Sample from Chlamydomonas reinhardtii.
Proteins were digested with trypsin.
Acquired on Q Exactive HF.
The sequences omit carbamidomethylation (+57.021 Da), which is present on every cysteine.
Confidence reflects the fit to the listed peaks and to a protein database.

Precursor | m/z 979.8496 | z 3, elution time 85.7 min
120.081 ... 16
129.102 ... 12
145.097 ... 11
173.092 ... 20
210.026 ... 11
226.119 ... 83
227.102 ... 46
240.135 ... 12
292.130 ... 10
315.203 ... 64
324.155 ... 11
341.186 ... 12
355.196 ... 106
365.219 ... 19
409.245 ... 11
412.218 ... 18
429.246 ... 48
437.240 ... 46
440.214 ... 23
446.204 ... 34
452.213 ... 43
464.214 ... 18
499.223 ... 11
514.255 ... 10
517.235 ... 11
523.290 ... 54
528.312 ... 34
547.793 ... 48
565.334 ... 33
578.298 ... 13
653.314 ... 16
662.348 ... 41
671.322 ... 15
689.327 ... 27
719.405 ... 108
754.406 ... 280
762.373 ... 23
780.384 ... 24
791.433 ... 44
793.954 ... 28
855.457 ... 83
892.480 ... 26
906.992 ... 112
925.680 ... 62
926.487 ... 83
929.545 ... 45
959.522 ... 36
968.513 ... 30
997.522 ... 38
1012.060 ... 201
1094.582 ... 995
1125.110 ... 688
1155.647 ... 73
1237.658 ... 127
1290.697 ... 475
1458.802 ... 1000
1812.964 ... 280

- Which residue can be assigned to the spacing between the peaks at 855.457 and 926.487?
  gap=71.030; residue=alanine (A); residue mass=71.037

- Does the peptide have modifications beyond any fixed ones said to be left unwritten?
  Nope.

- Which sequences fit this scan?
  TAFGSPQPEPLPEKPAPVPAATPEVNPAK
Probability: 99%
Competing matches: none

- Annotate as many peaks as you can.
  315.203 -> y3 | 429.246 -> y4 | 528.312 -> y5 | 754.406 -> y7 | 855.457 -> y8 | 926.487 -> y9 | 997.522 -> y10 | 1094.582 -> y11 | 547.793 -> y11++ | 1290.697 -> y13 | 1458.802 -> y15 | 793.954 -> y16++ | 1812.964 -> y18 | 906.992 -> y18++ | 1012.060 -> y20++ | 1125.110 -> y22++ | 1237.658 -> y24++ | 173.092 -> b2 | 464.214 -> b5 | 689.327 -> b7 | 129.102 -> y1-H2O | 412.218 -> y4-NH3 | 446.204 -> b5-H2O | 671.322 -> b7-H2O | 780.384 -> b15-NH3++ | 145.097 -> a2 | 226.119 -> internal PQ | 227.102 -> internal PE | 240.135 -> internal PAA | 292.130 -> internal FGS | 324.155 -> internal PEP | 355.196 -> internal PEK | 365.219 -> internal PAPV | 437.240 -> internal PEPL | 440.214 -> internal PEVN | 452.213 -> internal PQPE | 565.334 -> internal PLPEK | 662.348 -> internal PQPEPL | 120.081 -> immonium F